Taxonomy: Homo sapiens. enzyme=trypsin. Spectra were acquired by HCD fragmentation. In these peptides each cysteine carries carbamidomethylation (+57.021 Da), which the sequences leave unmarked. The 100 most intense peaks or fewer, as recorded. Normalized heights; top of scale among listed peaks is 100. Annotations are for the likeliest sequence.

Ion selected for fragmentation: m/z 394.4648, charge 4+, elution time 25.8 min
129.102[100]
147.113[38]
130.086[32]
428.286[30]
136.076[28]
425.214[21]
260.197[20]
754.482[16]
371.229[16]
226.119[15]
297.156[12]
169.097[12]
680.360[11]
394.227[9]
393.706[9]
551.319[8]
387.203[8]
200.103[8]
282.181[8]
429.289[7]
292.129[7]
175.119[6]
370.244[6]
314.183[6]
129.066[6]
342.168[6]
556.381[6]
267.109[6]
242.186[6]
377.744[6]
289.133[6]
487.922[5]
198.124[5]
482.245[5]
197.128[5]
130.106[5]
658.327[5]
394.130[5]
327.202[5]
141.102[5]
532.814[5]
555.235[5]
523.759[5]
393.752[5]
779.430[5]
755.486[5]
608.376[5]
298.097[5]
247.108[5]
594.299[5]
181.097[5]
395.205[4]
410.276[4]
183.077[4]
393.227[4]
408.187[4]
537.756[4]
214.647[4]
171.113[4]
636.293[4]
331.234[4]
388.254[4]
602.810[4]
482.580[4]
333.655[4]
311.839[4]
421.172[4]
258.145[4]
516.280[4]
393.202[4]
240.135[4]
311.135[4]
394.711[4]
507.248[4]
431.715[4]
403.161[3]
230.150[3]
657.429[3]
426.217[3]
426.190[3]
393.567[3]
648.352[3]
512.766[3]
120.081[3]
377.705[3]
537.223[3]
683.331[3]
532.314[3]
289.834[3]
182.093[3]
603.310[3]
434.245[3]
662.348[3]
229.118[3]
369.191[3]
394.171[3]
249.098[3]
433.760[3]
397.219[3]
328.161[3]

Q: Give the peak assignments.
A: 147.11 y1 +K, 260.20 y2 +I, 388.25 y3 +Q, 551.32 y4 +Y, 680.36 y5 +E, 779.43 y6 +V, 602.81 y9++ +HCK, 487.92 y11+++ +KE, 242.19 b2 +LK, 371.23 b3 +E, 512.77 b8++, 594.30 b9++ +Y, 658.33 b10++ +Q, 129.10 y1-H2O, 130.09 y1-NH3, 370.24 y3-H2O, 662.35 y5-H2O, 395.21 internal KEH, 403.16 internal EYQ-H2O, 421.17 internal EYQ, 426.19 internal HCK, 555.24 internal KEHC, 136.08 imm Y, 130.11 y1-H2O 13C, 603.31 y9++ 13C

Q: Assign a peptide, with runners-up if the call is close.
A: LKEHCKVEYQIK
Match confidence: 0.99